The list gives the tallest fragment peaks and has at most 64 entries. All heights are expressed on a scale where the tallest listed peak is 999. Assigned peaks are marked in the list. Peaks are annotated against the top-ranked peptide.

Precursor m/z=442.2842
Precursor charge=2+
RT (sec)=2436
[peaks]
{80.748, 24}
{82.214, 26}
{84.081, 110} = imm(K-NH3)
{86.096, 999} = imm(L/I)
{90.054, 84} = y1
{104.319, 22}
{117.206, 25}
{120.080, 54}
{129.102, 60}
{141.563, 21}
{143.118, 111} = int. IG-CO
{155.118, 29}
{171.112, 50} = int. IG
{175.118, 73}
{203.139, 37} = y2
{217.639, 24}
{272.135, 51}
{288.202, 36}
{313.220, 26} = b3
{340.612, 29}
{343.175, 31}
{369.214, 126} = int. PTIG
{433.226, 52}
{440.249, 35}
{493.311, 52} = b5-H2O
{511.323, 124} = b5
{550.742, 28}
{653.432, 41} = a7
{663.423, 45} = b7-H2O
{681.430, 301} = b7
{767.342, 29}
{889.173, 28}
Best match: KLAPTIGIA
Chance of being right: 0.98
Close rivals: none in contention
Molecular formula: C41H74N10O11 | Theoretical neutral mass: 882.5539 Da | Matched intensity: 76% | Neutral mass: 882.554 Da | Termini: one end was not made by the enzyme | Order not fixed by the main ion series: K1-A3, P4-T5, I6-G7

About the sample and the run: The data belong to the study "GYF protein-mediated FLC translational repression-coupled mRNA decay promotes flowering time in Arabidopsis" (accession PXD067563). Species sampled: Arabidopsis thaliana. Sample details: material: seedlings; time: 1 week old; genotype: gyf-1 complemented with pGYF1-GYF1-GFP; treatment: GFP-Trap pull-down; extract: GFP-Trap immunoprecipitate, on-bead digest. The enzyme used for digestion was trypsin. The measurements used Orbitrap Eclipse as the mass spectrometer and HCD for fragmentation.